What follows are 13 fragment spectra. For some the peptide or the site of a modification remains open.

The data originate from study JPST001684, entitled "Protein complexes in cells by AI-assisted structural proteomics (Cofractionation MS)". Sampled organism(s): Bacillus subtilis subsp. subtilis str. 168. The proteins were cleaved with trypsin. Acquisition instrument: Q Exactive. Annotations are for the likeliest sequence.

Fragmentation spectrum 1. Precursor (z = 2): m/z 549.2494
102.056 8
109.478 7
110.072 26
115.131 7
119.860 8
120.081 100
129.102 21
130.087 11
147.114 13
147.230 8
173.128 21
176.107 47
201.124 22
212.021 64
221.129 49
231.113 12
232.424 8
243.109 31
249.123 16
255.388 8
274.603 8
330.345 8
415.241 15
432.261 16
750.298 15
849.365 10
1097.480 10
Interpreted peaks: 243.109 is y2; 750.298 is y6; 849.365 is y7; 249.123 is b2; 231.113 is b2-H2O; 221.129 is a2; 173.128 is internal TV-CO; 201.124 is internal TV; 102.056 is immonium E; 110.072 is immonium H; 120.081 is immonium F
ID: FTVEQSYHS - 0.90
Share of listed intensity explained: 55%; Protein's organism: Bacillus subtilis

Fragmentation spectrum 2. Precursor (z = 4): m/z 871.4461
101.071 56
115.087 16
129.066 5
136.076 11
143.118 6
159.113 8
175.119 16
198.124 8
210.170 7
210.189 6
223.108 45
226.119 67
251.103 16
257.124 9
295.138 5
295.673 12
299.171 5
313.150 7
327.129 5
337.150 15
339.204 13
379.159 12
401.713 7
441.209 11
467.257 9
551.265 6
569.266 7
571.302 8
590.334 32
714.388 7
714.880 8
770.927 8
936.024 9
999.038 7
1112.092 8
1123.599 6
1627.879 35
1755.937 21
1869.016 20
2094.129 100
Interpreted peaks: 175.119 is y1; 590.334 is y5; 295.673 is y5²⁺; 401.713 is y7²⁺; 714.388 is y14²⁺; 770.927 is y15²⁺; 1627.879 is y16; 1755.937 is y17; 1869.016 is y18; 999.038 is y19²⁺; 2094.129 is y20; 251.103 is b2; 379.159 is b3; 223.108 is a2; 129.066 is internal AG; 198.124 is internal QP-CO; 226.119 is internal QP; 257.124 is internal QQ; 295.138 is internal PQS-H2O; 313.150 is internal PQS; 339.204 is internal PQL; 441.209 is internal QPQS; 569.266 is internal PQSQQ; 101.071 is immonium Q; 136.076 is immonium Y
ID: SYQPQSQQQSVQPQLQSISSLPAGIPDGTTRR - 0.90
Share of listed intensity explained: 81%; Protein's organism: Bacillus subtilis

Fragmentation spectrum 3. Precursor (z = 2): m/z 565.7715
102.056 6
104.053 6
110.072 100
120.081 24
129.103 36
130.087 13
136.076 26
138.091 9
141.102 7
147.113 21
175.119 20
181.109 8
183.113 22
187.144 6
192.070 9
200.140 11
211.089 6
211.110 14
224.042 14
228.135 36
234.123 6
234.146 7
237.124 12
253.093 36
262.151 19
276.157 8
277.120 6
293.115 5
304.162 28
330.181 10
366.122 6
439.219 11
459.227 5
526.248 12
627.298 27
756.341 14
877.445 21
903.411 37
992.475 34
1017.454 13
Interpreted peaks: 147.113 is y1; 276.157 is y2; 439.219 is y3; 526.248 is y4; 627.298 is y5; 756.341 is y6; 903.411 is y7; 1017.454 is y8; 228.135 is b2; 129.103 is y1-H2O; 130.087 is y1-NH3; 211.110 is b2-NH3; 200.140 is a2; 102.056 is immonium E; 120.081 is immonium F; 136.076 is immonium Y
ID: LNFETSYEK - 0.99
Share of listed intensity explained: 43%; Protein's organism: Bacillus subtilis

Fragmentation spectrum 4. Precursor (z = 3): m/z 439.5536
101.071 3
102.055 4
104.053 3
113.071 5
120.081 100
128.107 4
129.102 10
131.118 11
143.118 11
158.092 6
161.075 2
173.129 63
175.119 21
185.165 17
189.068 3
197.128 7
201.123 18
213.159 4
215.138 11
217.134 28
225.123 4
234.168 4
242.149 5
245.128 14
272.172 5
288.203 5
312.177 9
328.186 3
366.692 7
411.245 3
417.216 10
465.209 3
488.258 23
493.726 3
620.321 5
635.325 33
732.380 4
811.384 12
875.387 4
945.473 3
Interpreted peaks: 175.119 is y1; 312.177 is y2; 411.245 is y3; 875.387 is y7; 201.123 is b2; 158.092 is y1-NH3; 811.384 is y7-CH4SO; 173.129 is a2; 101.071 is immonium Q; 102.055 is immonium E; 104.053 is immonium M
ID: SLLQGMEM(+15.99)VHR - 0.70; SLLQGM(+15.99)EMVHR - 0.30
The peaks do not settle the modification site.
Protein's organism: Bacillus subtilis

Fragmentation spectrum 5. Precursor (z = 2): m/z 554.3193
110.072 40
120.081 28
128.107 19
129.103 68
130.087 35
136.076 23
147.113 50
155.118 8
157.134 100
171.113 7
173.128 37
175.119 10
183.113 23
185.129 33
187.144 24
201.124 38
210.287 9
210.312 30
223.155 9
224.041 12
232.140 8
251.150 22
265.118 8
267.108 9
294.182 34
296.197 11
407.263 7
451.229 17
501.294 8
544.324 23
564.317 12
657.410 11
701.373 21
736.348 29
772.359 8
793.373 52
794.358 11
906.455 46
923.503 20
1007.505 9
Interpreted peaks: 147.113 is y1; 294.182 is y2; 407.263 is y3; 544.324 is y4; 657.410 is y5; 923.503 is y7; 185.129 is b2; 451.229 is b4; 564.317 is b5; 701.373 is b6; 129.103 is y1-H2O; 130.087 is y1-NH3; 157.134 is a2; 223.155 is internal HI-CO; 251.150 is internal HI; 267.108 is internal EH; 501.294 is internal HIHL; 110.072 is immonium H; 120.081 is immonium F
ID: ALEHIHLFK - 0.99
Share of listed intensity explained: 56%; Protein's organism: Bacillus subtilis

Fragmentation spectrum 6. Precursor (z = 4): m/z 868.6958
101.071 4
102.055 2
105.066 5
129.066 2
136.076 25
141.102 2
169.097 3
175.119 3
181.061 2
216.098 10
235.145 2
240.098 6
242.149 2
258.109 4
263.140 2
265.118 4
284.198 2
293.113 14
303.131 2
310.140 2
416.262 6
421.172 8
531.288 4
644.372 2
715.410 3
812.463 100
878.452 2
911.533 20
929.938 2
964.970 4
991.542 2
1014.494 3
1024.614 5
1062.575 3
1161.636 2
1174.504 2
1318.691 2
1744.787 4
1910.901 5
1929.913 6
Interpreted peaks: 175.119 is y1; 416.262 is y3; 531.288 is y4; 644.372 is y5; 715.410 is y6; 812.463 is y7; 911.533 is y8; 1024.614 is y9; 216.098 is b2; 303.131 is b3; 1744.787 is b17; 964.970 is b19²⁺; 1014.494 is b20²⁺; 1910.901 is b19-H2O; 141.102 is internal PA-CO; 169.097 is internal PA; 235.145 is internal VY-CO; 240.098 is internal EQ-H2O; 242.149 is internal QL; 258.109 is internal EQ; 263.140 is internal VY; 265.118 is internal YE-CO; 284.198 is internal AVL; 293.113 is internal YE; 421.172 is internal YEQ; 101.071 is immonium Q; 102.055 is immonium E; 136.076 is immonium Y
ID: SQSSNDTFPTAMHVAAVLAVYEQLVPALDQLR - 0.90
Share of listed intensity explained: 89%; Protein's organism: Bacillus subtilis

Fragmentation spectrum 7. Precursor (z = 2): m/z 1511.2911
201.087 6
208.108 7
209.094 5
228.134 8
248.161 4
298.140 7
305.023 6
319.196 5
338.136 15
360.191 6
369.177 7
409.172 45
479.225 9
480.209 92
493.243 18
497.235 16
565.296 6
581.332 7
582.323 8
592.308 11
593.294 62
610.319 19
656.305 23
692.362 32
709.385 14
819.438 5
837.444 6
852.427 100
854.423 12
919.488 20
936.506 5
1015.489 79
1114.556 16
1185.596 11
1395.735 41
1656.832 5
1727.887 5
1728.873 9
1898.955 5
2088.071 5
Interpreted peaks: 248.161 is y2; 319.196 is y3; 493.243 is y4; 656.305 is y5; 852.427 is y7; 1015.489 is y8; 1114.556 is y9; 1185.596 is y10; 1395.735 is y12; 1656.832 is y14; 1727.887 is y15; 497.235 is b5; 610.319 is b6; 709.385 is b7; 837.444 is b8; 936.506 is b9; 208.108 is b2-H2O; 209.094 is b2-NH3; 338.136 is b3-NH3; 409.172 is b4-NH3; 479.225 is b5-H2O; 480.209 is b5-NH3; 592.308 is b6-H2O; 593.294 is b6-NH3; 692.362 is b7-NH3; 819.438 is b8-H2O; 919.488 is b9-NH3; 582.323 is a6; 201.087 is internal EA; 228.134 is internal VQ; 298.140 is internal PEA; 360.191 is internal VYP; 369.177 is internal PEAA; 581.332 is internal PEAAIV
ID: QPEAAIVQVTSGLAFNPLAVYPVYC[+71.0371]ATK - 0.90
Protein's organism: Bacillus subtilis

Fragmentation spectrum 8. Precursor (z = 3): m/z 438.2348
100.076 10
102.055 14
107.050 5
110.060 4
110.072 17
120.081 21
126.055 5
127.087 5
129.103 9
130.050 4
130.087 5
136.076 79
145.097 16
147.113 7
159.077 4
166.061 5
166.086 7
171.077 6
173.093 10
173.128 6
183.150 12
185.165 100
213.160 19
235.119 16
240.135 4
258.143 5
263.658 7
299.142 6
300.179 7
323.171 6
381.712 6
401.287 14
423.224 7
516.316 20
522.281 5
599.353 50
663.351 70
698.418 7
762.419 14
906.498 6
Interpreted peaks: 147.113 is y1; 423.224 is y3; 906.498 is y8; 522.281 is y9²⁺; 173.093 is b2; 129.103 is y1-H2O; 130.087 is y1-NH3; 258.143 is y2-H2O; 145.097 is a2; 102.055 is immonium E; 110.072 is immonium H; 120.081 is immonium F
ID: ATPHAVEALFEK - 0.90
Share of listed intensity explained: 20%; Protein's organism: Bacillus subtilis

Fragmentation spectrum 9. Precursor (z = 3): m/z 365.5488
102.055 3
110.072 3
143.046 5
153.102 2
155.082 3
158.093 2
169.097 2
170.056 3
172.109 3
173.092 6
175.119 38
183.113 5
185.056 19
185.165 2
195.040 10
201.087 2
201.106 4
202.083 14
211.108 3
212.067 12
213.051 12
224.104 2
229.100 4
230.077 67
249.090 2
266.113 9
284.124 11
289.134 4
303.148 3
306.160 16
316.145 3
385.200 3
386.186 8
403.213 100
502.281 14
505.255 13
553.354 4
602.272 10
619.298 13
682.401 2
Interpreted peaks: 175.119 is y1; 553.354 is y4; 682.401 is y5; 201.087 is b2; 158.093 is y1-NH3; 173.092 is a2; 102.055 is immonium E; 110.072 is immonium H
ID: AEVLEHIKR - 0.90
Share of listed intensity explained: 14%; Protein's organism: Bacillus subtilis

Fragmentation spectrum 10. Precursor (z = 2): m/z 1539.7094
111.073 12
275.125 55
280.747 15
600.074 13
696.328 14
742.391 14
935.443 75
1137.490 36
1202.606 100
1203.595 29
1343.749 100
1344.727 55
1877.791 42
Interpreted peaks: 696.328 is y6; 935.443 is y9; 1202.606 is y12; 275.125 is b2; 1137.490 is b10
ID: HHDVDVTAFDYEYGQVPGLPAAYAADEK - 0.60

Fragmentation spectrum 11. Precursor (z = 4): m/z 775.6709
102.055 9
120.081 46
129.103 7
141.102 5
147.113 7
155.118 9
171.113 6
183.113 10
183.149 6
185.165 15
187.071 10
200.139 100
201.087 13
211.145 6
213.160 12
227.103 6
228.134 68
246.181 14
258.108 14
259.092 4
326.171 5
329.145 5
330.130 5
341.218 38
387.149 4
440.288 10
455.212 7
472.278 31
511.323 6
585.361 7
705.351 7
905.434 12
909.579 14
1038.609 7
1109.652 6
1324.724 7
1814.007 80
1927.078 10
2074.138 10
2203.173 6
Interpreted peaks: 147.113 is y1; 246.181 is y2; 472.278 is y4; 585.361 is y5; 909.579 is y8; 1038.609 is y9; 1109.652 is y10; 1814.007 is y16; 1927.078 is y17; 2074.138 is y18; 2203.173 is y19; 228.134 is b2; 341.218 is b3; 440.288 is b4; 511.323 is b5; 129.103 is y1-H2O; 200.139 is a2; 171.113 is internal VA; 183.149 is internal LP-CO; 185.165 is internal IV-CO; 187.071 is internal GE; 201.087 is internal EA; 211.145 is internal LP; 213.160 is internal IV; 227.103 is internal EP; 258.108 is internal AGE; 259.092 is internal EE; 326.171 is internal EPV; 329.145 is internal AGEA; 330.130 is internal EAE; 387.149 is internal GEAE; 455.212 is internal PLED; 102.055 is immonium E; 120.081 is immonium F
ID: NIIVAGEAEEFLPLEDLHAEPVKLPEVK - 0.99
Share of listed intensity explained: 92%; Protein's organism: Bacillus subtilis

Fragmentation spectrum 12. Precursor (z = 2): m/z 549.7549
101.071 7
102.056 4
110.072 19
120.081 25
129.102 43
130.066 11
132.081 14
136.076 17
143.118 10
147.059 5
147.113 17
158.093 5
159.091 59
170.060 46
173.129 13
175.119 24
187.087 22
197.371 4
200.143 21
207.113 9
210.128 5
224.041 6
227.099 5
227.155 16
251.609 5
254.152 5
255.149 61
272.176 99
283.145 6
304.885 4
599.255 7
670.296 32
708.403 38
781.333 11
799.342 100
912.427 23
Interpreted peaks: 175.119 is y1; 599.255 is y4; 670.296 is y5; 799.342 is y6; 912.427 is y7; 158.093 is y1-NH3; 781.333 is y6-H2O; 272.176 is a2; 102.056 is immonium E; 136.076 is immonium Y; 159.091 is immonium W
ID: WIEAC[+71.0371]SYR - 0.90
Protein's organism: Bacillus subtilis

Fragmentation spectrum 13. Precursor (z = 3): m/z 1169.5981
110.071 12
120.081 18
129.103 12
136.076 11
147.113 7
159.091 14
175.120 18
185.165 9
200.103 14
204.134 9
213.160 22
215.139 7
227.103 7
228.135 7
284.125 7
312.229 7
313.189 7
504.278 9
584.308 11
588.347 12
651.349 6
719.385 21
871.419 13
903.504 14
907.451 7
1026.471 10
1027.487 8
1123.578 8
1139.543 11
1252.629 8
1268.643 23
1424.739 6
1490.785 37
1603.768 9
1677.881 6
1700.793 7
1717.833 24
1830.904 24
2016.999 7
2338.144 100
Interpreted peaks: 147.113 is y1; 204.134 is y2; 1490.785 is y13; 1603.768 is b14; 1717.833 is b15; 1830.904 is b16; 2016.999 is b17; 129.103 is y1-H2O; 1700.793 is b15-NH3; 907.451 is b16-NH3²⁺; 110.071 is immonium H; 120.081 is immonium F; 159.091 is immonium W
ID: EAEQHGIAFIHQELNIWPEMTVLENLFIGK - 0.60